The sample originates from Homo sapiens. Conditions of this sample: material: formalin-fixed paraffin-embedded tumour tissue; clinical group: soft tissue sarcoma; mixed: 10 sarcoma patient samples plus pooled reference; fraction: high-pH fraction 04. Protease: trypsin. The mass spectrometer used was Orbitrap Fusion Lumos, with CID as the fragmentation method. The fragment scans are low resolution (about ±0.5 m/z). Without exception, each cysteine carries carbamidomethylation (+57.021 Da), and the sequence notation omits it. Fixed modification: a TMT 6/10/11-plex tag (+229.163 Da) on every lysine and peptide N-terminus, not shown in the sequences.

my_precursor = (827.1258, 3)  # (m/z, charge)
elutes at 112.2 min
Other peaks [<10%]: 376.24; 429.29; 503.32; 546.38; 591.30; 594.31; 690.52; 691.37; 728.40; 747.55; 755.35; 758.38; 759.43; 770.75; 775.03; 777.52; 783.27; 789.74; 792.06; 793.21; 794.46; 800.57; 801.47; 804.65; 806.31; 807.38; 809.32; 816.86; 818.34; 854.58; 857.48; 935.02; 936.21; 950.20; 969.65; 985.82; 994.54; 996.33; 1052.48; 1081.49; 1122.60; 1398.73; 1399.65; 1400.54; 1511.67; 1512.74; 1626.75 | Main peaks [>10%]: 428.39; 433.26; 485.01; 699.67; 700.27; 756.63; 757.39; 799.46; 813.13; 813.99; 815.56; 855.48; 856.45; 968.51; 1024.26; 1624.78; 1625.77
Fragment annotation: 376.24 y(1) +K | 433.26 y(2) +G | 546.38 y(3) +I | 758.38 y(5) +PD | 855.48 y(6) +P | 428.39 y(6)(2+) | 968.51 y(7) +L | 485.01 y(7)(2+) | 794.46 y(12)(2+) | 690.52 b(4) | 777.52 b(5) +S | 1122.60 b(8) +DN(deam)D | 1398.73 b(10) +FE | 700.27 b(10)(2+) | 1511.67 b(11) +I | 756.63 b(11)(2+) | 1624.78 b(12) +L | 813.13 b(12)(2+) | 1024.26 b(16)(2+) | 1052.48 b(17)(2+) +G | 856.45 y(6)+i | 969.65 y(7)+i | 1399.65 b(10)+i | 1625.77 b(12)+i
Peptide matches:
* ALYLSDN(deam)DFEILPPDIGK (highly likely)
Modifications: deamidation on N7
Precursor mass error: +10.3 ppm
Explained intensity: 70%
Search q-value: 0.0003
From protein: Ras suppressor protein 1 (RSU1, Q15404)
Location: 138-155
Protein's organism: Homo sapiens
Precursor neutral mass: 2478.356 Da
Residues the ladder does not order: A1-L4, N7-D8, F9-E10, P14-D15